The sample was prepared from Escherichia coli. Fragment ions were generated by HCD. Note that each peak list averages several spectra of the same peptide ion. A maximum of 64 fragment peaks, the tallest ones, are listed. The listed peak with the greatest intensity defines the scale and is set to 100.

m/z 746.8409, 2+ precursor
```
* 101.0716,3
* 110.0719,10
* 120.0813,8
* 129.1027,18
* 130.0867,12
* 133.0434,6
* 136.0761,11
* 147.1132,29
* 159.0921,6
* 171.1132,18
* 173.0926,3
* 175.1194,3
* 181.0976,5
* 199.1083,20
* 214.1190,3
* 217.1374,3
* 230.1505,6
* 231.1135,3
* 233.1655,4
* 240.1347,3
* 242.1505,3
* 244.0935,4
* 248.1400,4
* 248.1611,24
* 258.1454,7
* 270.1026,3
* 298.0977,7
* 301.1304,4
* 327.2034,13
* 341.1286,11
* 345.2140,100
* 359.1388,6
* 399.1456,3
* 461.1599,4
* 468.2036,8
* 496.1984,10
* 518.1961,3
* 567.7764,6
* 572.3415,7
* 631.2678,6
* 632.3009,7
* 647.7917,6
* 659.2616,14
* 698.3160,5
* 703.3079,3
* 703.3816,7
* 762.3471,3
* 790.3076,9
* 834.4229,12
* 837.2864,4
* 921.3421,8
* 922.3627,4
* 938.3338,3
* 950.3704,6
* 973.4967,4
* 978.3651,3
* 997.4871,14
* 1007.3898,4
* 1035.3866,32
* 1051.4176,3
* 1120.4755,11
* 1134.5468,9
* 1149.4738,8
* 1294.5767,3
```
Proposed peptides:
* PTC(cam)HYMMGGIPTK | firm, 99%
Modifications: carbamidomethylation on C3 | Elemental formula: C64H101N17O18S3 | Share of listed intensity explained: 82% | Backbone bonds with an ion: 12 of 12 | Source protein: Succinate dehydrogenase flavoprotein subunit (sdhA, P0AC41) | Position in protein: 351-363 | Taxon: Escherichia coli | Order not shown by the fragments: none
Annotated peaks:
| m/z | ion |
|---|---|
| 110.0719 | immonium H |
| 129.1027 | y1-H2O |
| 130.0867 | y1-NH3 |
| 133.0434 | immonium C(cam) |
| 136.0761 | immonium Y |
| 147.1132 | y1 |
| 171.1132 | a2 |
| 181.0976 | b2-H2O |
| 199.1083 | b2 |
| 230.1505 | y2-H2O |
| 248.1611 | y2 |
| 270.1026 | internal-C(cam)H-CO |
| 298.0977 | internal-C(cam)H |
| 301.1304 | internal-HY |
| 327.2034 | y3-H2O |
| 341.1286 | b3-H2O |
| 345.2140 | y3 |
| 359.1388 | b3 |
| 399.1456 | internal-TC(cam)H |
| 461.1599 | internal-C(cam)HY |
| 468.2036 | a4 |
| 496.1984 | b4 |
| 518.1961 | b9^2+ |
| 567.7764 | y10^2+ |
| 572.3415 | y6 |
| 631.2678 | a5 |
| 647.7917 | y11^2+ |
| 659.2616 | b5 |
| 698.3160 | y12^2+ |
| 703.3816 | y7 |
| 790.3076 | b6 |
| 834.4229 | y8 |
| 921.3421 | b7 |
| 950.3704 | a8 |
| 978.3651 | b8 |
| 997.4871 | y9 |
| 1007.3898 | a9 |
| 1035.3866 | b9 |
| 1134.5468 | y10 |
| 1294.5767 | y11 |